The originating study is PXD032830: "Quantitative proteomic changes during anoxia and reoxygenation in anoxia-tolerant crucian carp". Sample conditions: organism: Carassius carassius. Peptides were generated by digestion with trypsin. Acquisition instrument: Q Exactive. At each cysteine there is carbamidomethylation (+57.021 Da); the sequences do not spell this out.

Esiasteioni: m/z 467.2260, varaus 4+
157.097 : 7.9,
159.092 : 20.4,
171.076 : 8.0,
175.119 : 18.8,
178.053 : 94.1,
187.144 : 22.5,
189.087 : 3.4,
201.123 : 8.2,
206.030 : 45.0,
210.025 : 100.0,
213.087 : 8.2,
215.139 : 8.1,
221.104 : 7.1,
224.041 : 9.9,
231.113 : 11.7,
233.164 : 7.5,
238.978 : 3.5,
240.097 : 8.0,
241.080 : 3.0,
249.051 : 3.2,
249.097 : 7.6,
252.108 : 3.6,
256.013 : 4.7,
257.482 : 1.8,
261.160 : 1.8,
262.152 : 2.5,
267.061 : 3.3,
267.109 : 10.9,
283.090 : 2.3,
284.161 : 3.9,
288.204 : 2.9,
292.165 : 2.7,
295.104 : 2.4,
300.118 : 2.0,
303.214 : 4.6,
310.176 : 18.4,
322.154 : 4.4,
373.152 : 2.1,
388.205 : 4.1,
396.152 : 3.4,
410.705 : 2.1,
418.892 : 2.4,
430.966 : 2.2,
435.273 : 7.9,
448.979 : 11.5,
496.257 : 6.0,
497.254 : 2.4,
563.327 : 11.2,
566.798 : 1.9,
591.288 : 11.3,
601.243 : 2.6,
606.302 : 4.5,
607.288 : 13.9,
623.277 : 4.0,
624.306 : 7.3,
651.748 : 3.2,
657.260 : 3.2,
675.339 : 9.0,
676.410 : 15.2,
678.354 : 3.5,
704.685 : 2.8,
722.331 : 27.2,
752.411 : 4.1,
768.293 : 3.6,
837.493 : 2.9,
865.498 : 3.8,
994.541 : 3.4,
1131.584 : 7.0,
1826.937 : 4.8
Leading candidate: NTEFNEHELKQWYK, probability 0.90
Theoretical neutral mass: 1864.8744 Da
Share of listed intensity explained: 14%
Backbone bonds with an ion: 7 of 13
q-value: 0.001
Neutral mass: 1864.875 Da
Residues whose order the peaks leave open: N1-E6, Y13-K14
Fragment assignments: {"310.18": "y2+", "496.26": "y3+", "624.31": "y4+", "752.41": "y5+", "865.50": "y6+", "994.54": "y7+", "1131.58": "y8+", "292.17": "y2-H2O+", "606.30": "y4-H2O+", "607.29": "y4-NH3+", "159.09": "W immonium"}